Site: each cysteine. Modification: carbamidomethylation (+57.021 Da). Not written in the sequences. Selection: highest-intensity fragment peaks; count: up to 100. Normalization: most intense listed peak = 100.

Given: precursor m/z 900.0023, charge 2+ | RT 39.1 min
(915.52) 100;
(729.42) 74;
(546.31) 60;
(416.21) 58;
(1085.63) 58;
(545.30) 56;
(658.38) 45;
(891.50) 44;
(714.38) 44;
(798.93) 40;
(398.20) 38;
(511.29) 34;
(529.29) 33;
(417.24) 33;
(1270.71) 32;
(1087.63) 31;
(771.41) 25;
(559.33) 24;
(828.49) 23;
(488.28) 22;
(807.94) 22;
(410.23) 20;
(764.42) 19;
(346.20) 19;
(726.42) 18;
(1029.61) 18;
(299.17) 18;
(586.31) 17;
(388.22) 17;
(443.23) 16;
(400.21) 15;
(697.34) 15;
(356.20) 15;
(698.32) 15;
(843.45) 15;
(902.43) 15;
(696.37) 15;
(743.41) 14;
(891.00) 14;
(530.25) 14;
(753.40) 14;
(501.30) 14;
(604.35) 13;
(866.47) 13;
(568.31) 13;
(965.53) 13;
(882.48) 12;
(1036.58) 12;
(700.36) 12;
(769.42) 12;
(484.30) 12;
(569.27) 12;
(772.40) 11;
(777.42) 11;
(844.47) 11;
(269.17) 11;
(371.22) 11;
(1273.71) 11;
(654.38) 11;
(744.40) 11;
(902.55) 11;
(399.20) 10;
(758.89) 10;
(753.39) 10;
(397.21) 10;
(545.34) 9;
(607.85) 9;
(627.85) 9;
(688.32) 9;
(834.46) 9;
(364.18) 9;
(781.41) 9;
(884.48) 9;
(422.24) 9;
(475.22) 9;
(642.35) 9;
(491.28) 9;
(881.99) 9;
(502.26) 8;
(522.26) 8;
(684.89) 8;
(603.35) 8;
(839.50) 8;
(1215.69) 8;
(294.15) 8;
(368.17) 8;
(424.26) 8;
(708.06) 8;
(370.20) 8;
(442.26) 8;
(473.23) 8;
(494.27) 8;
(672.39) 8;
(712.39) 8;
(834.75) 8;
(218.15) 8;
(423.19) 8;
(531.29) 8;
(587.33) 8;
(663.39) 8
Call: IASGSLGQGLSVALGAAQAK
Match probability: 99%
Next best: -
Elemental formula: C77H135N23O26; Theoretical neutral mass: 1797.9949 Da; Precursor mass error: -2.7 ppm; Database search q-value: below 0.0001; Protein: Transketolase domain protein (NU08_3298, A0A444VWA3); Location: 116-135; Observed mass: 1797.990 Da; Order not shown by the fragments: G4-S5, A19-K20
Annotation: y2 (218.15), y3 (346.20), y4 (417.24), y5 (488.28), y6 (545.30), y7 (658.38), y8 (729.42), y9 (828.49), y10 (915.52), y12 (1085.63), y14 (1270.71), y17(2+) (764.42), y18(2+) (807.94), y19(2+) (843.45), b5 (416.21), b6 (529.29), b7 (586.31), b8 (714.38), b9 (771.41), b10 (884.48), y4-17 (400.21), y8-17 (712.39), y18-18(2+) (798.93), y19-18(2+) (834.46), b5-18 (398.20), b6-18 (511.29), b7-18 (568.31), b8-18 (696.37), b8-17 (697.34), b9-18 (753.39), b10-18 (866.47), a6 (501.30), precursor-18(2+) (891.00), precursor-17(2+) (891.50), int(LGQ) (299.17)

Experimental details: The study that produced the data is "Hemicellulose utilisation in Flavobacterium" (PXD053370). Biological source: Flavobacterium sp. F52. Conditions of this sample: strain: DSM2064 (UW101); material: whole cells; medium: minimal A medium with glucose. Proteins were proteolysed with trypsin. Instrument for these spectra: Orbitrap Fusion.